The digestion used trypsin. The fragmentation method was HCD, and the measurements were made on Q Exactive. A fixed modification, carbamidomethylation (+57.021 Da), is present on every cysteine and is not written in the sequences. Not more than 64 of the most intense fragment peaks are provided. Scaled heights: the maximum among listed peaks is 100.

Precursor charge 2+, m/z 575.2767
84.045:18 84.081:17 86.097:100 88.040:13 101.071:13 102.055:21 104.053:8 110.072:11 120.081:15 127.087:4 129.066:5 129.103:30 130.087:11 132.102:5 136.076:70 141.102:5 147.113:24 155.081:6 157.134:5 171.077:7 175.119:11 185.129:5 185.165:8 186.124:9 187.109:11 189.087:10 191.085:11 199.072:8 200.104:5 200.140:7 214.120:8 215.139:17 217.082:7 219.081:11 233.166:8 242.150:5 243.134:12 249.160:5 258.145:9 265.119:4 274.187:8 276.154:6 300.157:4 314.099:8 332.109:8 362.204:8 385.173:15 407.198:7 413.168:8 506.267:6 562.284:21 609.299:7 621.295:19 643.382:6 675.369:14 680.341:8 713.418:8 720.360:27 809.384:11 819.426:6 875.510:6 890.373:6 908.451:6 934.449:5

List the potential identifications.
SQDVEALMEK
Assignment confidence: 98%
Competing matches: none

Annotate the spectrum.
86.10 immonium L/I | 129.10 y1-H2O | 720.36 y6 | 147.11 y1 | 102.06 immonium E | 84.05 immonium E-H2O | 84.08 immonium K-NH3 | 88.04 immonium D | 101.07 immonium Q | 130.09 y1-NH3 | 258.15 y2-H2O | 413.17 b4-NH3 | 314.10 b3-NH3 | 199.07 b2-NH3 | 104.05 immonium M | 407.20 y3 | 276.15 y2 | 819.43 y7 | 934.45 y8 | 300.16 VEA internal

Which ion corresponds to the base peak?
The signal at m/z 86.097 is annotated immonium L/I: the immonium ion of leucine or isoleucine.